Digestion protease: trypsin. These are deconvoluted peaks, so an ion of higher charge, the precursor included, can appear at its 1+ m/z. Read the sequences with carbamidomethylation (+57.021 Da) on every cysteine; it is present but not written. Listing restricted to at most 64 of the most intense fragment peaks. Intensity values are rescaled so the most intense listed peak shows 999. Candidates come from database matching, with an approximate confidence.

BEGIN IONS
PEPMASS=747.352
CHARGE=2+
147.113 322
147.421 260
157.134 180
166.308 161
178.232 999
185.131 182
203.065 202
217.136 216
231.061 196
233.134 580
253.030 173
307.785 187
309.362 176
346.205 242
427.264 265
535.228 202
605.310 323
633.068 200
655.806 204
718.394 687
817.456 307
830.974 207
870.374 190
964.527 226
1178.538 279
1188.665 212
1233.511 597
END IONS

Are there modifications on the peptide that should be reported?
Negative.

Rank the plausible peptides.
{"DDSDPFVLCVAQK": "firm"}

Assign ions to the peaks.
147.113: y1+
203.065: a2+
231.061: b2+
346.205: y3+
427.264: y4-H2O+
605.310: y5+
718.394: y6+
817.456: y7+
964.527: y8+

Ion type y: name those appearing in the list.
y1, y3, y5, y6, y7 and y8.

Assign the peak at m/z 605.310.
The identity of the m/z 605.310 peak is y5+: the last 5 residues (CVAQK), charge 1+.

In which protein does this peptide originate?
PAT complex subunit CCDC47 (SFRICE_004838, A0A2H1W0Q5, Spodoptera frugiperda), residues 247 to 259; the same sequence is also encoded elsewhere (other genes: 2).

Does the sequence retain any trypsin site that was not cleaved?
No site was missed.